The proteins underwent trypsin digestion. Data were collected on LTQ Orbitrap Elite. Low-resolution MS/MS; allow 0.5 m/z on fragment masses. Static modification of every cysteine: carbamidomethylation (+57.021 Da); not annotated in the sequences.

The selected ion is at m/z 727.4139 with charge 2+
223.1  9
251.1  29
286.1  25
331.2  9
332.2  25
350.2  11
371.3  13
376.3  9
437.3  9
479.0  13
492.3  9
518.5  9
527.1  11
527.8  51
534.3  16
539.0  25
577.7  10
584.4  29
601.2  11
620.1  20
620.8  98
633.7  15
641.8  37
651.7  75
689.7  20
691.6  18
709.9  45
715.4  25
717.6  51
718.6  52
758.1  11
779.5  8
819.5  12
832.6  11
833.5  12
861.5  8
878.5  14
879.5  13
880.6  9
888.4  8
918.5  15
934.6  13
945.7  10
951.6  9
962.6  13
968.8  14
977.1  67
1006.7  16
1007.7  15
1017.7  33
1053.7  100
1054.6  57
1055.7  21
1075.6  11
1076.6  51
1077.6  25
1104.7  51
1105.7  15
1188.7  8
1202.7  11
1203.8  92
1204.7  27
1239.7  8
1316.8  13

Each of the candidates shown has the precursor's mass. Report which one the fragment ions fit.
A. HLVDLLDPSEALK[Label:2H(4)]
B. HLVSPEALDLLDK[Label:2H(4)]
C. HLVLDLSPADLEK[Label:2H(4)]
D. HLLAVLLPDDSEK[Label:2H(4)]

B fits best. The matched b and y ions number 6 for A, 13 for B, 6 for C and 4 for D.

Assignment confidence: very high, 99%
Peak identities: y_4 (492.3) | y_9 (1017.7) | y_10 (1104.7) | y_11 (1203.8) | y_12 (1316.8) | b_2 (251.1) | b_3 (350.2) | b_4 (437.3) | b_5 (534.3) | b_9 (962.6) | b_10 (1075.6) | b_11 (1188.7) | b_3-H2O (332.2) | a_2 (223.1) | precursor-H2O^2 (718.6) | y_10 M+1 (1105.7) | y_11 M+1 (1204.7)